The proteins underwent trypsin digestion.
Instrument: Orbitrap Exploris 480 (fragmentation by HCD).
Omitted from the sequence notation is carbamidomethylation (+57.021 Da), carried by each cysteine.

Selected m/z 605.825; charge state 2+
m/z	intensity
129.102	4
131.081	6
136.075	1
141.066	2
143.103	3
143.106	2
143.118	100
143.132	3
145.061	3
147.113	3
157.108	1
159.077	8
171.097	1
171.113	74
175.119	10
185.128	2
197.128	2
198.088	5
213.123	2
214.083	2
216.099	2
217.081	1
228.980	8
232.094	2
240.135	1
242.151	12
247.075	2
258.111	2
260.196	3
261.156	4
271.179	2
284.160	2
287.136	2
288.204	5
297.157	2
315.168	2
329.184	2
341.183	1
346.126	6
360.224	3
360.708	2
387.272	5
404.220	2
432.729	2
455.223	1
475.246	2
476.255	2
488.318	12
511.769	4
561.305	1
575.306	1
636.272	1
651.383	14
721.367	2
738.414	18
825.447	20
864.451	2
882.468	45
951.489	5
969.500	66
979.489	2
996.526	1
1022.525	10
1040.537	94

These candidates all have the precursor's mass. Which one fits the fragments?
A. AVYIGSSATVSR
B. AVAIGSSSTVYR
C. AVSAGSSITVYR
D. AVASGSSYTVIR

Option D. Matches (b and y ions) = 3 for A, 5 for B, 8 for C and 13 for D.

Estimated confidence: 99%
Matched peaks: y(1) (175.119), y(2) (288.204), y(3) (387.272), y(4) (488.318), y(5) (651.383), y(6) (738.414), y(7) (825.447), y(8) (882.468), y(9) (969.500), y(10) (1040.537), b(2) (171.113), b(3) (242.151), b(4) (329.184), y(1)-H2O (157.108), y(2)-NH3 (271.179), y(6)-H2O++ (360.708), y(7)-H2O++ (404.220), y(8)-H2O (864.451), y(8)-H2O++ (432.729), y(9)-H2O (951.489), y(10)-H2O (1022.525), y(10)-H2O++ (511.769), y(11)-H2O++ (561.305), b(6)-H2O (455.223), a(2) (143.118), internal-AS-CO (131.081), internal-AS-H2O (141.066), internal-SG (145.061), internal-AS (159.077), internal-ASG-H2O (198.088), internal-SGS-H2O (214.083), internal-ASG (216.099), internal-SGS (232.094), internal-VASG (315.168), imm Y (136.075)